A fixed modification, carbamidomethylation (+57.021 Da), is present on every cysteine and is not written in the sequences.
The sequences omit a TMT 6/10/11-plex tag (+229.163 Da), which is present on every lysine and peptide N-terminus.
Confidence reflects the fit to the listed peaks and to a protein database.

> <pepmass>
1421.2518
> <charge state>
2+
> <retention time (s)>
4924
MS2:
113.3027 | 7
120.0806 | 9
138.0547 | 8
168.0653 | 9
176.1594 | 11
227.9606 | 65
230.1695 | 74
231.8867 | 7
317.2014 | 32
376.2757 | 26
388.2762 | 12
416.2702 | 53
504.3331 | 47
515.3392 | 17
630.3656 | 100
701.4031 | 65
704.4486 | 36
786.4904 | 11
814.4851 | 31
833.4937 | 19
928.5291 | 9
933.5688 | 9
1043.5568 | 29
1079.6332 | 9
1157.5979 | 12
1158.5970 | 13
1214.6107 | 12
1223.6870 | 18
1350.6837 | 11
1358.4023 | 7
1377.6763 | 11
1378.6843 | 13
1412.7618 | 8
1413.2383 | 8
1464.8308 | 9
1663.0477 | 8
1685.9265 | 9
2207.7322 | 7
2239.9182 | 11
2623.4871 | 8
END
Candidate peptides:
- SVVDAINDNGYLQGSFVETVQK - firm, 99%
Chemical formula: C120[13C]8H203N29[15N]2O41; Calculated monoisotopic mass: 2840.4962 Da; Precursor mass error: -2.5 ppm; Intensity explained: 77%; Backbone bonds with an ion: 17 of 21; Protein: Malate dehydrogenase (Mdh1, Q8MQS7); Protein's organism: Drosophila melanogaster; Measured neutral mass: 2840.489 Da; Order taken from the database: L12-Q13, G14-S15, F16-V17, T19-V20
What each peak is:
b4: 630.3656
cleaved tag: 230.1695
b5: 701.4031
b2: 416.2702
y2: 504.3331
y4: 704.4486
b1: 317.2014
b6: 814.4851
b8: 1043.5568
y1: 376.2757
y5: 833.4937
y9: 1223.6870
b3: 515.3392
b9 13C: 1158.5970
b11 13C: 1378.6843
a2: 388.2762
b10: 1214.6107
b9: 1157.5979
b11: 1377.6763
a6: 786.4904
imm(F): 120.0806
y11: 1464.8308
y7: 1079.6332
b7: 928.5291

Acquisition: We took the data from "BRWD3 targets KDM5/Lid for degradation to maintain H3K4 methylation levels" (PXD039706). The biological material was derived from Drosophila melanogaster. Sample details: material: embryos; time: 18-24 h after egg laying; extract: anti-HA immunoprecipitation; mixed conditions: BRWD3-HA IP and Oregon-R control IP, 3 replicates each. Protease: trypsin. Fragmentation by HCD; spectra measured on Orbitrap Fusion.